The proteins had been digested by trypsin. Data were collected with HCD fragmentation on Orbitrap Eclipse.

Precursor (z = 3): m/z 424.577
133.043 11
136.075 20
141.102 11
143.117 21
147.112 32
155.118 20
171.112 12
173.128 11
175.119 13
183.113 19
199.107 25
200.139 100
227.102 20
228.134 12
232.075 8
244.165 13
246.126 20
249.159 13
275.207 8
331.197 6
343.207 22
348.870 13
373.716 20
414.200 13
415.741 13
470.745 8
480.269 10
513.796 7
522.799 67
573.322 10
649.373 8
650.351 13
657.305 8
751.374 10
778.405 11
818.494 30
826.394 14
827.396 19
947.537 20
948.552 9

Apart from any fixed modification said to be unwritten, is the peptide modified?
No modification to report.

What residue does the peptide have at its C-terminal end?
K = lysine.

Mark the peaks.
y1 147.11
y2 275.21
y7 818.49
y8 947.54
y9 2+ 522.80
y9 3+ 348.87
b2 228.13
y9-H2O 2+ 513.80
a2 200.14
internal-PESTEI 657.31

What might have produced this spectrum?
1) NIPESTEILKK [0.99]